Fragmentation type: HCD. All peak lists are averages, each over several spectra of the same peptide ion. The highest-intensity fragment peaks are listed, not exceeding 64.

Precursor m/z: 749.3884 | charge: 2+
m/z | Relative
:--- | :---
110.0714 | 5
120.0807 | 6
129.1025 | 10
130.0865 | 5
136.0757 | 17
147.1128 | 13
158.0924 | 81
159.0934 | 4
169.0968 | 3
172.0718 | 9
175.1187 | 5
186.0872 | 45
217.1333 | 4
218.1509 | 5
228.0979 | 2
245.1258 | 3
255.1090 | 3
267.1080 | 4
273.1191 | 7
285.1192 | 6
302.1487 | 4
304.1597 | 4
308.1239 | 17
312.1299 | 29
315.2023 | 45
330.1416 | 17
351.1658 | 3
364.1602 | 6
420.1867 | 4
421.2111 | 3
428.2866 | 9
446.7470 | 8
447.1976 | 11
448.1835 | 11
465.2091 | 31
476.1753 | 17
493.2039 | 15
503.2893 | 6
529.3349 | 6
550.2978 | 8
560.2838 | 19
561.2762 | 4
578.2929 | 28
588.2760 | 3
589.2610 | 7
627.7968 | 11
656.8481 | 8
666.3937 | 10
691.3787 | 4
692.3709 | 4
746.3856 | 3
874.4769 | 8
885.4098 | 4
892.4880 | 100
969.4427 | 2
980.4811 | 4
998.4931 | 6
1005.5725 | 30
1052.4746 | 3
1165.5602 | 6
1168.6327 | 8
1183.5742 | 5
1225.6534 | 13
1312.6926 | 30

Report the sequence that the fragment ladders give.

Precursor (2+) at m/z 749.3884: neutral mass 1496.762 Da.

y ladder as read from the C-terminus, with water plus a proton (19.018) as the base:
y1 147.1128: +128.0950 = K
y2 218.1509: +71.0381 = A
y3 315.2023: +97.0514 = P
y4 428.2866: +113.0843 = L/I
y5 529.3349: +101.0483 = T
y6 666.3937: +137.0588 = H
y8 892.4880: +226.0943 = maybe E + P; order not shown
y9 1005.5725: +113.0845 = L/I
y10 1168.6327: +163.0602 = Y
y11 1225.6534: +57.0207 = G
y12 1312.6926: +87.0392 = S
Last y ion to MH+: 185.08 = maybe A + N, or G + Q; order not shown

b series from the N-terminal end, starting value H+ (1.007):
b2 186.0872: +185.0799 = maybe A + N, or G + Q; order not shown
b3 273.1191: +87.0319 = S
b4 330.1416: +57.0225 = G
b5 493.2039: +163.0623 = Y
b? 969.4427: +476.2388 = an unassigned stretch
b? 1183.5742: +214.1315 = maybe L/I + T; order not shown
From the last b ion to the whole peptide (MH+, less water): 296.18 = an unassigned stretch

Together the steps give (185.0799 Da)SGYL(226.0943 Da)HTLPAK, with each open stretch written as its mass. Mass does not tell L from I, so L stands for either.

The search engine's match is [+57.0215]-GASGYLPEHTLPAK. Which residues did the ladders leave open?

[+57.0215]-GA accounts for the 185.0799 gap (calc. 185.080).
PE accounts for the 226.0943 gap (calc. 226.095).
The whole peptide comes to 1496.762 Da, against 1496.762 measured.

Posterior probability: 99%
Assigned peaks:
147.1128	y1
218.1509	y2
315.2023	y3
428.2866	y4
529.3349	y5
666.3937	y6
892.4880	y8
446.7470	y8++
1005.5725	y9
503.2893	y9++
1168.6327	y10
1225.6534	y11
1312.6926	y12
656.8481	y12++
692.3709	y13++
186.0872	b2
273.1191	b3
330.1416	b4
493.2039	b5
969.4427	b9
1183.5742	b11
129.1025	y1-H2O
130.0865	y1-NH3
874.4769	y8-H2O
255.1090	b3-H2O
312.1299	b4-H2O
588.2760	b6-H2O
1052.4746	b10-H2O
1165.5602	b11-H2O
158.0924	a2
245.1258	a3
302.1487	a4
465.2091	a5
169.0968	PA internal
267.1080	EH internal
308.1239	SGY internal
364.1602	PEH internal
421.2111	SGYL internal
578.2929	PEHTL internal
110.0714	Imm-H
136.0757	Imm-Y
159.0934	a2 isotope